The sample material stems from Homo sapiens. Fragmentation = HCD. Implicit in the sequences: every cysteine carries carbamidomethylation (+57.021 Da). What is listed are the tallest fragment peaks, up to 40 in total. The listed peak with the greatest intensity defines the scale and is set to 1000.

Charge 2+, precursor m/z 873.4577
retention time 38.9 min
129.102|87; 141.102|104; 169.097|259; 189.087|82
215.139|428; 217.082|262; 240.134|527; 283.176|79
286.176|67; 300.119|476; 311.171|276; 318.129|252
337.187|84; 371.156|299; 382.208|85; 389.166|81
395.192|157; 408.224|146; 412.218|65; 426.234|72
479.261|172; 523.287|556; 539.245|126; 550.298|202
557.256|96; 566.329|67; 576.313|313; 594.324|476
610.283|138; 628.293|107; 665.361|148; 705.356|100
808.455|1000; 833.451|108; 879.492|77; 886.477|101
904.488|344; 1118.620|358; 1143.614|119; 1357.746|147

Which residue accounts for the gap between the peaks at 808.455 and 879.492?
The gap amounts to 71.037; the matching residue is alanine (A) at residue mass 71.037.

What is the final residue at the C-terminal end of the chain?
Valine [V].

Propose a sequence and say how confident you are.
SETAPAAPAAAPPAEKAPV (almost certain, 99%)

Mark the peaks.
141.102 internal AP-CO, 169.097 internal AP, 189.087 a2, 215.139 y2, 217.082 b2, 240.134 internal APA, 286.176 y3, 300.119 b3-H2O, 311.171 internal APAA, 318.129 b3, 337.187 internal PAAP, 371.156 b4-H2O, 389.166 b4, 395.192 internal PPAE, 408.224 internal PAAPA, 426.234 internal PAEK, 479.261 internal PAAPAA, 523.287 internal PPAEK, 539.245 b6-H2O, 557.256 b6, 594.324 internal PPAEKA, 610.283 b7-H2O, 628.293 b7, 808.455 y8, 879.492 y9, 1118.620 y12, 1357.746 y15

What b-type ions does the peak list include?
b2, b3, b4, b6 and b7.

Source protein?
Histone H1.2 (H1-2, P16403), residues 2 to 20.